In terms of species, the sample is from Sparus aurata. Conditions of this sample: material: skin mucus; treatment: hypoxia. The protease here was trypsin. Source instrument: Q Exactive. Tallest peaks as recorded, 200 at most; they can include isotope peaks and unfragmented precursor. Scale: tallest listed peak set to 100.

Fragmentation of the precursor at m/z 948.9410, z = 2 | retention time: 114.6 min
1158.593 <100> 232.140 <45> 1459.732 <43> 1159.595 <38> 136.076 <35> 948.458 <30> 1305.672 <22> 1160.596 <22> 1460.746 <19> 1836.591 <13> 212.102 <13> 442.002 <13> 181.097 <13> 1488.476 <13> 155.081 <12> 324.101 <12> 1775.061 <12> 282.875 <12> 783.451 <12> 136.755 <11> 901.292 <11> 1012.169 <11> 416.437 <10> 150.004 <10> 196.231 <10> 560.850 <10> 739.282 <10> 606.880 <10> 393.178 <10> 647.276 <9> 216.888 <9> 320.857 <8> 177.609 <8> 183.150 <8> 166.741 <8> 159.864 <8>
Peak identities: imm. Y = 136.08, PG internal = 155.08, NP internal = 212.10, y_2 = 232.14, b_2 = 324.10, b_6 = 739.28, y_11 = 1158.59, y_11 13C = 1159.60, y_11 13C2 = 1160.60, y_12 = 1305.67, y_14 = 1459.73, y_14 13C = 1460.75
Top candidate: YC(cam)NPGFPIGC(cam)LVTADGR [90%]
Mods: carbamidomethylation on C2 and carbamidomethylation on C10; Formula: C82H125N23O25S2; Precursor mass error: +0.8 ppm; Matched intensity: 58%; Backbone bonds with an ion: 5 of 16; Organism: Sparus aurata; Residues whose order the peaks leave open: Y1-C2, P4-G5, P7-D15, G16-R17